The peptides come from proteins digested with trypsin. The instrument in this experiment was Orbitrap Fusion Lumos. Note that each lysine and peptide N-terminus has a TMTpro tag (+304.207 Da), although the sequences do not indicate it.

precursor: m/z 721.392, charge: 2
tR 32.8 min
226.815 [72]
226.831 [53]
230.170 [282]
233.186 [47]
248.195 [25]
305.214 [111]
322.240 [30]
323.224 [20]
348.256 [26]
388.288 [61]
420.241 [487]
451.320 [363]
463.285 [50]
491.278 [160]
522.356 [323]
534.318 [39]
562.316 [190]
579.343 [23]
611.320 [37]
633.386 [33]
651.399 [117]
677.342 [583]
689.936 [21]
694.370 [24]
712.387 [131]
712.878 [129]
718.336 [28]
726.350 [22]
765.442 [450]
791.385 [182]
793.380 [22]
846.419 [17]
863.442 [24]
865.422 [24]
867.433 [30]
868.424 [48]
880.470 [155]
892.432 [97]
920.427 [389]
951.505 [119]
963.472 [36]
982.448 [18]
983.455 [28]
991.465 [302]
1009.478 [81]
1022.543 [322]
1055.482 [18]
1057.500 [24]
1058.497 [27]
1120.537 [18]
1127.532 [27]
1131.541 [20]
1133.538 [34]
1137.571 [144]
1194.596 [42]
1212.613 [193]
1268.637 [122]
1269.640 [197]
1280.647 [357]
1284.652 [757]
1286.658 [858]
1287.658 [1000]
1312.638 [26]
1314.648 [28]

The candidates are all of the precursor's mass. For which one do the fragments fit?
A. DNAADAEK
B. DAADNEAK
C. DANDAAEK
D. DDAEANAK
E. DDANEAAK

B = DAADNEAK.

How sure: 0.99
Peak annotations:
305.214  cleaved tag
420.241  b1
451.320  y1
463.285  a2
491.278  b2
522.356  y2
534.318  a3
562.316  b3
633.386  y3-H2O
651.399  y3
677.342  b4
712.387  precursor-H2O^2+
712.878  precursor-NH3^2+
765.442  y4
791.385  b5
863.442  y5-NH3
880.470  y5
892.432  a6
920.427  b6
951.505  y6
963.472  a7
991.465  b7
1022.543  y7